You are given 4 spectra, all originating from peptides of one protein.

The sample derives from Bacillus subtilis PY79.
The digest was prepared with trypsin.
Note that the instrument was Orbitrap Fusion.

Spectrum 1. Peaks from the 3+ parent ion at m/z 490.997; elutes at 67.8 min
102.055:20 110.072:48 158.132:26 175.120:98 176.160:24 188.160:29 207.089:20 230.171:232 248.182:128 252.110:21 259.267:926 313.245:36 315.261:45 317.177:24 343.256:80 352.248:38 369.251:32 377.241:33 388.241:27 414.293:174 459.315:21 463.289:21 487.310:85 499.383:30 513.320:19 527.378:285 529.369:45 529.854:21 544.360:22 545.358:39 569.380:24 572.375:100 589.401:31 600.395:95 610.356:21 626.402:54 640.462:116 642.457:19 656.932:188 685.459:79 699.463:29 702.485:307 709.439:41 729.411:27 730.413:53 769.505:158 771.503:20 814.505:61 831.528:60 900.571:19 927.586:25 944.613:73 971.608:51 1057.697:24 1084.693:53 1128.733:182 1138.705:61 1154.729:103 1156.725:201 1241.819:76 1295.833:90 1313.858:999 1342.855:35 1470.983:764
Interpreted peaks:
175.120,y1
589.401,y3
702.485,y4
831.528,y5
944.613,y6
1057.697,y7
1128.733,y8
343.256,b1
414.293,b2
527.378,b3
640.462,b4
769.505,b5
572.375,y3-17
685.459,y4-17
814.505,y5-17
927.586,y6-17
315.261,a1
499.383,a3
1470.983,parent
102.055,immonium E
230.171,cleaved tag
Suggested sequence: (tmt)-LALIELGK(tmt)R
Certainty: 99%

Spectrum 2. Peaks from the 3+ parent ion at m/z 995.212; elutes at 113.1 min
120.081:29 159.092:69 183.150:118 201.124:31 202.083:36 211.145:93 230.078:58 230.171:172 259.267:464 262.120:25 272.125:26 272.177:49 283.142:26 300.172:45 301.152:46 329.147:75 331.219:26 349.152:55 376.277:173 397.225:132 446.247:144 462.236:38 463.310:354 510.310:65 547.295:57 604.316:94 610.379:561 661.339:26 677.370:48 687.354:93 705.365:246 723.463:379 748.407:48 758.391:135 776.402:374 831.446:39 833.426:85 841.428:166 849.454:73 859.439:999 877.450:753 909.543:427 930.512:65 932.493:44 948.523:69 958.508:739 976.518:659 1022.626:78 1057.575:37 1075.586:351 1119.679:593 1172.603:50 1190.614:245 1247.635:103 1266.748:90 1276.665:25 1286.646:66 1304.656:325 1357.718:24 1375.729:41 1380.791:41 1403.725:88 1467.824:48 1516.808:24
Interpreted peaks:
376.277,y1
463.310,y2
610.379,y3
723.463,y4
909.543,y5
1022.626,y6
1119.679,y7
1266.748,y8
1380.791,y9
1467.824,y10
331.219,b1
446.247,b2
547.295,b3
604.316,b4
705.365,b5
776.402,b6
877.450,b7
976.518,b8
1075.586,b9
1190.614,b10
1247.635,b11
1304.656,b12
1403.725,b13
1516.808,b14
687.354,b5-18
758.391,b6-18
859.439,b7-18
958.508,b8-18
1057.575,b9-18
1172.603,b10-18
1286.646,b12-18
677.370,a5
748.407,a6
849.454,a7
948.523,a8
1276.665,a12
1375.729,a13
183.150,PI-28 internal
201.124,TV internal
202.083,SN internal
211.145,PI internal
230.078,DGG internal
262.120,NF internal
272.125,VDG internal
272.177,IW-28 internal
300.172,IW internal
329.147,VDGG internal
349.152,SNF internal
397.225,PIW internal
462.236,LSNF internal
510.310,PIWL internal
120.081,immonium F
159.092,immonium W
230.171,cleaved tag
Suggested sequence: (tmt)-TDTGTATVVDGGVLSNFPIWLFSK(tmt)
Certainty: 99%

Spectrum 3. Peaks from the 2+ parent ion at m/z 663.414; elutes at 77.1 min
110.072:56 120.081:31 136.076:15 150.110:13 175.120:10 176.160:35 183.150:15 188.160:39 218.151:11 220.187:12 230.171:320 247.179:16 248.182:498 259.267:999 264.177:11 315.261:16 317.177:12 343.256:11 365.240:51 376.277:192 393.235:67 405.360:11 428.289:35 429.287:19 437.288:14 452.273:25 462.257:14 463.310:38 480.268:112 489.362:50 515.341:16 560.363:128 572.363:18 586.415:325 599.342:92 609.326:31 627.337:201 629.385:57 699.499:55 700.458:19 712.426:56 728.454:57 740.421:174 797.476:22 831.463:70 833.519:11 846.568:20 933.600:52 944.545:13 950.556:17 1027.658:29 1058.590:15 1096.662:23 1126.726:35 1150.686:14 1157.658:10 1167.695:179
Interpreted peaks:
376.277,y1
489.362,y2
586.415,y3
699.499,y4
846.568,y5
933.600,y6
393.235,b1
480.268,b2
627.337,b3
740.421,b4
950.556,b6
462.257,b2-18
609.326,b3-18
365.240,a1
452.273,a2
599.342,a3
712.426,a4
120.081,immonium F
136.076,immonium Y
230.171,cleaved tag
Suggested sequence: (tmt)-YSFLPLK(tmt)
Certainty: 99%

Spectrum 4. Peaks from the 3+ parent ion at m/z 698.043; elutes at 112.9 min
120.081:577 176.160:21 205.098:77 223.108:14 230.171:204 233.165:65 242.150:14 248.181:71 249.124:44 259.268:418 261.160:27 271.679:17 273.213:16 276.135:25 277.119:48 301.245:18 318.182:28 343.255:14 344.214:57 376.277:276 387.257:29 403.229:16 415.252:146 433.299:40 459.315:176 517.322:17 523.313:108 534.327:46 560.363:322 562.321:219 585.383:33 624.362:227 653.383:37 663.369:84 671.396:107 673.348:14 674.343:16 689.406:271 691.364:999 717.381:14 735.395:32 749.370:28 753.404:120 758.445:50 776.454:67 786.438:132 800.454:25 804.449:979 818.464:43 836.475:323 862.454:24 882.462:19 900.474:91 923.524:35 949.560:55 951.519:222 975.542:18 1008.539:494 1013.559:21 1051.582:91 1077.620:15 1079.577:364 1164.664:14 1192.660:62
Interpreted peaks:
376.277,y1
523.313,y2
624.362,y3
753.404,y4
900.474,y5
1013.559,y6
344.214,b1
415.252,b2
562.321,b3
691.364,b4
804.449,b5
951.519,b6
1008.539,b7
1079.577,b8
1192.660,b9
459.315,y2-64
560.363,y3-64
689.406,y4-64
735.395,y4-18
836.475,y5-64
882.462,y5-18
949.560,y6-64
1077.620,y8-64
673.348,b4-18
674.343,b4-17
786.438,b5-18
387.257,a2
534.327,a3
663.369,a4
776.454,a5
923.524,a6
1051.582,a8
1164.664,a9
205.098,FG internal
233.165,LF-28 internal
242.150,GAL internal
249.124,FE-28 internal
261.160,LF internal
276.135,FGA internal
277.119,FE internal
318.182,LFG internal
120.081,immonium F
230.171,cleaved tag
Suggested sequence: (tmt)-NAFELFGALFETM(ox)K(tmt)
Certainty: 99%

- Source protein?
  Uncharacterized protein YqhO (yqhO, P54513).

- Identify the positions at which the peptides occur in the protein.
  YSFLPLK (73-79), TDTGTATVVDGGVLSNFPIWLFSK (174-197), NAFELFGALFETMK (222-235), LALIELGKR (272-280).

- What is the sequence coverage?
  They cover 54 of 291 residues (19%).